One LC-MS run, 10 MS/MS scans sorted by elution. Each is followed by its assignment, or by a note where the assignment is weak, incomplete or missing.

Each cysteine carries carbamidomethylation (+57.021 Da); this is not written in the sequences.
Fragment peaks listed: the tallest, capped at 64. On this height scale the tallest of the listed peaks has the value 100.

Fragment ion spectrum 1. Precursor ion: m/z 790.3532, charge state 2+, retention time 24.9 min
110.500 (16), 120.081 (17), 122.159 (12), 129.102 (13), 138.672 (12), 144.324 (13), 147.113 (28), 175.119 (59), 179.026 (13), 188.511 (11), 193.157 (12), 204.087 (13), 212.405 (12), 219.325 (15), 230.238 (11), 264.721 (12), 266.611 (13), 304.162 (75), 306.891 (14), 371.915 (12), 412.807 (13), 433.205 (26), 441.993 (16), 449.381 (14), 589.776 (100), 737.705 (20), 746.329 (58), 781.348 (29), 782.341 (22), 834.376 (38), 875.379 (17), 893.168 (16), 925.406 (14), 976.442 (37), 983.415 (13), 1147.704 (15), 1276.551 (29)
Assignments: 175.119 -> y1+ +R, 304.162 -> y2+ +E, 433.205 -> y3+ +E, 746.329 -> y6+ +PSE, 875.379 -> y7+ +E, 589.776 -> y9++ +FR, 834.376 -> b8+, 1276.551 -> b12+, 781.348 -> precursor-H2O++, 120.081 -> imm. F
Possible peptides:
1. GGATDFREPSEEER (probable)
Monoisotopic mass: 1578.6910 Da
Share of listed intensity explained: 52%
Protein: Eukaryotic translation initiation factor 4H (EIF4H, A0A671TVN6)

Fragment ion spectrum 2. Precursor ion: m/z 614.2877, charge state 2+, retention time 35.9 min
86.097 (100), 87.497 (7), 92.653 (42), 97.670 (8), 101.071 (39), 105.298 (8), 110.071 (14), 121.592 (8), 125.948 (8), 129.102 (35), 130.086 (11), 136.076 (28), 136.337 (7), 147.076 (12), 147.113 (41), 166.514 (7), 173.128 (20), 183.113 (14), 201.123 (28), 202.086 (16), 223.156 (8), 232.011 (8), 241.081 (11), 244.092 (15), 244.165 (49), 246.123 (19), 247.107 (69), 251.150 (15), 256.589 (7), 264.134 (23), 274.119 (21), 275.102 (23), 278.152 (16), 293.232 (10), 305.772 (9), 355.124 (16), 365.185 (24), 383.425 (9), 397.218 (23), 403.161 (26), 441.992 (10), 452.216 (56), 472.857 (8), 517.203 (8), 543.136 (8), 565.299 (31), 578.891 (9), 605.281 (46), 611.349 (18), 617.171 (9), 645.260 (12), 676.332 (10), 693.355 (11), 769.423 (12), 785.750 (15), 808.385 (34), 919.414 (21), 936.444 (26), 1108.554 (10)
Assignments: 147.113 -> y1+ +K, 278.152 -> y2+ +M, 365.185 -> y3+ +S, 452.216 -> y4+ +S, 565.299 -> y5+ +L, 693.355 -> y6+ +Q, 808.385 -> y7+ +D, 936.444 -> y8+ +Q, 129.102 -> y1-H2O+, 130.086 -> y1-NH3+, 676.332 -> y6-NH3+, 919.414 -> y8-NH3+, 274.119 -> b2-H2O+, 275.102 -> b2-NH3+, 403.161 -> b3-NH3+, 517.203 -> b4-H2O+, 645.260 -> b5-H2O+, 101.071 -> a1+, 264.134 -> a2+, 605.281 -> precursor-H2O++, 173.128 -> int LS-CO, 183.113 -> int LS-H2O, 201.123 -> int LS, 244.092 -> int QD, 86.097 -> imm. L/I, 136.076 -> imm. Y
Possible peptides:
1. QYQDQLSSMK (secure)
Monoisotopic mass: 1226.5601 Da
Share of listed intensity explained: 59%
Protein: POF1B helix-loop-helix domain-containing protein (pof1b, A0A671VND1)

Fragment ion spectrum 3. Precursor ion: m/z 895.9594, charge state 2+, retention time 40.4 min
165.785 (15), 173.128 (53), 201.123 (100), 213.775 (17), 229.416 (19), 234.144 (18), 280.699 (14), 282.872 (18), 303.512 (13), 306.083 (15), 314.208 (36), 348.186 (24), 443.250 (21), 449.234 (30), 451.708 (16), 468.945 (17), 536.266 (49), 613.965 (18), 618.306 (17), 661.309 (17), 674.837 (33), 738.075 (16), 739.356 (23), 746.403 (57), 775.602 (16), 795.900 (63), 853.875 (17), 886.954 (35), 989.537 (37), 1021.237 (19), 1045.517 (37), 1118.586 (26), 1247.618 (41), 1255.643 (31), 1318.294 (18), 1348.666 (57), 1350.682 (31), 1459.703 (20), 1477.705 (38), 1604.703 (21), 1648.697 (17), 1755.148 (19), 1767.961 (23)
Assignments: 234.144 -> y2+ +SK, 348.186 -> y4+ +GG, 449.234 -> y5+ +T, 536.266 -> y6+ +S, 746.403 -> y8+ +PI, 989.537 -> y10+ +SR, 1118.586 -> y11+ +E, 1247.618 -> y12+ +E, 1348.666 -> y13+ +T, 674.837 -> y13++, 1477.705 -> y14+ +E, 739.356 -> y14++, 795.900 -> y15++ +L, 201.123 -> b2+ +SL, 314.208 -> b3+ +L, 443.250 -> b4+ +E, 1045.517 -> b9+, 1255.643 -> b11+ +PI, 1459.703 -> y14-H2O+, 173.128 -> a2+, 886.954 -> precursor-H2O++
Possible peptides:
1. SLLETEESRPISTGGSK (secure)
Monoisotopic mass: 1789.9058 Da
Share of listed intensity explained: 68%

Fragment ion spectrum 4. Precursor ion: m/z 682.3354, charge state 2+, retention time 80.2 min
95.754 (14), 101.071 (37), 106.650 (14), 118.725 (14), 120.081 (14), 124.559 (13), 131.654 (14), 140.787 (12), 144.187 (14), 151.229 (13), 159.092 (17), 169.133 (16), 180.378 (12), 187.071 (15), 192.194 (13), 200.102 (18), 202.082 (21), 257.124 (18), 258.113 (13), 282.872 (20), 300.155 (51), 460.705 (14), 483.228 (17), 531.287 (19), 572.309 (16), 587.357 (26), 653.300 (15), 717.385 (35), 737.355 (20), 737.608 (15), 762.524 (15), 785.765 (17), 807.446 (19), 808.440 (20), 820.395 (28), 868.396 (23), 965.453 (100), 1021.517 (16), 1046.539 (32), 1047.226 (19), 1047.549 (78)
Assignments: 737.355 -> y6+, 868.396 -> y7+ +M, 965.453 -> y8+ +P, 483.228 -> y8++, 187.071 -> b2+ +AD, 300.155 -> b3+ +I, 120.081 -> imm. F
Possible peptides:
1. ADIVPMTAENFR (probable)
Monoisotopic mass: 1362.6602 Da
Share of listed intensity explained: 26%
Protein: Peptidyl-prolyl cis-trans isomerase E (PPIE, A0A671WE47)

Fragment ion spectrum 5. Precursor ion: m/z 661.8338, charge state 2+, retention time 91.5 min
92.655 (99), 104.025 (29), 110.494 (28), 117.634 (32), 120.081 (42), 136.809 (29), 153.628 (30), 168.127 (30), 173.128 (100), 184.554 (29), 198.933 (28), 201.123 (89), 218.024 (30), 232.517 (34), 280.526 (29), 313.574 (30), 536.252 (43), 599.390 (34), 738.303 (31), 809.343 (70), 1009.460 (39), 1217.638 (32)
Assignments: 536.252 -> y4+, 738.303 -> y6+ +SD, 809.343 -> y7+ +A, 1009.460 -> y9+ +SL, 201.123 -> b2+ +SI, 173.128 -> a2+
Possible peptides:
1. SIISLASDEMTR (probable)
Monoisotopic mass: 1321.6548 Da
Share of listed intensity explained: 40%
Protein: Maestro heat-like repeat family member 1 (mroh1, A0A671WT89)

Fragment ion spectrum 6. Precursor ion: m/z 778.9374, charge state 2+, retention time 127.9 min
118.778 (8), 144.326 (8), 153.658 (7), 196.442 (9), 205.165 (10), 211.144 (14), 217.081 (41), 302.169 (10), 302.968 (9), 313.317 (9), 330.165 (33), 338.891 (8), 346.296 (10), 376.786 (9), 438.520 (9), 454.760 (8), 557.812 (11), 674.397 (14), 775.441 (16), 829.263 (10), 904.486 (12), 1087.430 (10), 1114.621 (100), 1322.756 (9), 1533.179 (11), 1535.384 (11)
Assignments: 674.397 -> y6+, 775.441 -> y7+ +T, 904.486 -> y8+ +E, 1114.621 -> y10+ +PL, 557.812 -> y10++, 217.081 -> b2+ +SE, 330.165 -> b3+ +I, 302.169 -> a3+, 211.144 -> int LP
Possible peptides:
1. SEILPLETPAFALR (probable)
Monoisotopic mass: 1555.8610 Da
Share of listed intensity explained: 62%
Protein: GMP synthase [glutamine-hydrolyzing] (GMPS, A0A671YCN0)

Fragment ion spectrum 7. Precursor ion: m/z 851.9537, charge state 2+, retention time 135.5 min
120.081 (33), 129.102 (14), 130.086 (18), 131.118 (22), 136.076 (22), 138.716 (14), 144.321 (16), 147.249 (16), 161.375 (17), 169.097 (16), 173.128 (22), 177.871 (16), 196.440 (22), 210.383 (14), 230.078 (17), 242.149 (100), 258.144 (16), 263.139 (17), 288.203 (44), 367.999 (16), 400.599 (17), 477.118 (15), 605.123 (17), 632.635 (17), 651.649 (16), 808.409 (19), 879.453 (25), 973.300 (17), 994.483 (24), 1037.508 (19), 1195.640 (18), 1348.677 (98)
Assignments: 288.203 -> y2+ +LR, 879.453 -> y7+, 994.483 -> y8+ +D, 1348.677 -> y12+, 242.149 -> b2+ +IQ, 258.144 -> int TGV, 136.076 -> imm. Y
Possible peptides:
1. IQLPTGVDAYLEDLR (probable)
Monoisotopic mass: 1701.8938 Da
Share of listed intensity explained: 42%
Protein: Complement component 5 (c5, A0A671TKG8)

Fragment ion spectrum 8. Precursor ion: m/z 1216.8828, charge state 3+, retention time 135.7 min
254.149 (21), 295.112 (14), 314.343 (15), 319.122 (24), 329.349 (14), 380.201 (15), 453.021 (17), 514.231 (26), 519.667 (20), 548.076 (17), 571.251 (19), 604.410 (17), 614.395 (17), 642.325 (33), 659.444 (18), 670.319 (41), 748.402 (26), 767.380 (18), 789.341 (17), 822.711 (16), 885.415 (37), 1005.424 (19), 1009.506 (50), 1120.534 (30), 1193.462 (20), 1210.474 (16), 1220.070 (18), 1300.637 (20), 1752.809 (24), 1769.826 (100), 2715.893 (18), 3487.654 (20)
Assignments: 748.402 -> y7+, 1009.506 -> y10+ +GGF, 1300.637 -> y12+ +YQ, 1769.826 -> y17+, 885.415 -> y17++, 1220.070 -> y24++, 1210.474 -> b10+, 1120.534 -> y11-NH3+, 1752.809 -> y17-NH3+, 1193.462 -> b10-NH3+, 319.122 -> a2+, 254.149 -> int VPG, 514.231 -> int PGVME, 571.251 -> int PGVMEG
Possible peptides:
1. CWSSDTYNPVPGVMEGVPSGNNYQGGFGTQLMAK (uncertain)

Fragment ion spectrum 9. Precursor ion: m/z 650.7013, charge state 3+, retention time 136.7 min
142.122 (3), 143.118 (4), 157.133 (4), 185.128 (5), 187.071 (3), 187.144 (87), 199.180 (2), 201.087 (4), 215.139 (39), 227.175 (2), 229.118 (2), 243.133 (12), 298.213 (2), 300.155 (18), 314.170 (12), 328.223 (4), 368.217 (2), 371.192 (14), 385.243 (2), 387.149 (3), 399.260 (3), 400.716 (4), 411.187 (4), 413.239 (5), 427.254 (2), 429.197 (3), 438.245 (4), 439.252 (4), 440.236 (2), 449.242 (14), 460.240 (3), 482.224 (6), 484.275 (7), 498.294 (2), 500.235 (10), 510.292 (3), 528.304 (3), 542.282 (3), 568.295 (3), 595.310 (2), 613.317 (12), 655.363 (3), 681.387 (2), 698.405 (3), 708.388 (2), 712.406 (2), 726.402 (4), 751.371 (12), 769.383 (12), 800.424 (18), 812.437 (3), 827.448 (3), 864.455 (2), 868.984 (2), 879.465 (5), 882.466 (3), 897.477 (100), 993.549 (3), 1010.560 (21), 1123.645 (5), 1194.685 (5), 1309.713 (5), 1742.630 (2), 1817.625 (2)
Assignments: 460.240 -> y4+, 800.424 -> y7+ +PSR, 400.716 -> y7++, 897.477 -> y8+ +P, 449.242 -> y8++, 1010.560 -> y9+ +L, 1123.645 -> y10+ +I, 1194.685 -> y11+ +A, 1309.713 -> y12+ +D, 655.363 -> y12++, 215.139 -> b2+ +TL, 328.223 -> b3+ +L, 528.304 -> b5+ +EA, 827.448 -> b8+ +LDA, 879.465 -> y8-H2O+, 440.236 -> y8-H2O++, 439.252 -> b4-H2O+, 510.292 -> b5-H2O+, 187.144 -> a2+, 157.133 -> int AL-CO, 185.128 -> int AL, 187.071 -> int DA, 199.180 -> int LL-CO, 201.087 -> int EA, 227.175 -> int LL, 229.118 -> int LD, 243.133 -> int LE, 298.213 -> int AIL, 300.155 -> int ALD, 314.170 -> int LEA, 371.192 -> int ALDA, 413.239 -> int LDAI, 427.254 -> int LLEA, 429.197 -> int EALD, 438.245 -> int PPSR
Possible peptides:
1. TLLEALDAILPPSRPTDK (probable)
Monoisotopic mass: 1949.0833 Da
Share of listed intensity explained: 78%

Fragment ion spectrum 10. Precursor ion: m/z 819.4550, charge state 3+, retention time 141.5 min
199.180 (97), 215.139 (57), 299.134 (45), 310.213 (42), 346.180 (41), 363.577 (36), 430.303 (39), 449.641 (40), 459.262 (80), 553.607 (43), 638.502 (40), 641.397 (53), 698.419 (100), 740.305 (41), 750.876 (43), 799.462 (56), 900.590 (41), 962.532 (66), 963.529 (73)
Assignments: 430.303 -> y4+, 641.397 -> y6+ +PN, 698.419 -> y7+ +G, 799.462 -> y8+ +T, 962.532 -> y9+ +Y, 459.262 -> b4+, 310.213 -> b3-H2O+, 199.180 -> a2+, 215.139 -> int IT, 299.134 -> int SPN, 346.180 -> int ITM, 963.529 -> y9+ isotope
Possible peptides:
1. IITMLPSSPNVIEVYTGPNGILK (probable)
Monoisotopic mass: 2455.3396 Da
Share of listed intensity explained: 72%

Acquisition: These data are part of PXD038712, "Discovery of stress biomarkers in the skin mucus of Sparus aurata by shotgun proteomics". Source species: Sparus aurata. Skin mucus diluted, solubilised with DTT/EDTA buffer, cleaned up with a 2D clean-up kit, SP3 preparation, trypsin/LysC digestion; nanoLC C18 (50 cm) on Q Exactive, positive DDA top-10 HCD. Recorded for this sample: material: skin mucus; treatment: hypoxia. Protein cleavage by trypsin. The instrument used was Q Exactive.